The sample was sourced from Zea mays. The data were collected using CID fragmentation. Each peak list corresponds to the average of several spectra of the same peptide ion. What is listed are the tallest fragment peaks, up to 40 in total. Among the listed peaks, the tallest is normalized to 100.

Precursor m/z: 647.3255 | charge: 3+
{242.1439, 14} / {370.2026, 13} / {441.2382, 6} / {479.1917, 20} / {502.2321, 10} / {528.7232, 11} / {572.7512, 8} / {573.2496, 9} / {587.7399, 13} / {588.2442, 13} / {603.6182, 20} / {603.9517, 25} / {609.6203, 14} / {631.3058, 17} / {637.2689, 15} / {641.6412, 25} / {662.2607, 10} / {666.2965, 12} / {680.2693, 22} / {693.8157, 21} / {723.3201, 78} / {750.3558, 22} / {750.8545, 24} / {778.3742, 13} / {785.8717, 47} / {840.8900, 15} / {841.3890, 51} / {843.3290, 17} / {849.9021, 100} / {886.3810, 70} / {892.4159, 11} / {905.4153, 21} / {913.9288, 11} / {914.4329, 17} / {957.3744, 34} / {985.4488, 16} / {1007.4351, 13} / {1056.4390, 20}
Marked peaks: 849.9021 y14++, 841.3890 y14-NH3++, 785.8717 y13++, 641.6412 prec-NH3+++, 750.8545 y12++ isotope, 750.3558 y12++, 905.4153 y15-NH3++, 693.8157 y11++, 631.3058 y5+, 914.4329 y15++ isotope, 637.2689 y10++, 840.8900 y14-H2O++, 242.1439 b2+, 609.6203 y15+++, 1007.4351 y8+, 370.2026 b3+, 778.3742 y6+, 913.9288 y15++, 892.4159 y7+, 573.2496 y9++ isotope, 572.7512 y9++, 441.2382 b4+
Call: LQQALLEHDNFENNVR [confident, 99%]
Mods: none | Monoisotopic mass: 1938.9548 Da | Residues the ladder does not order: E12-R16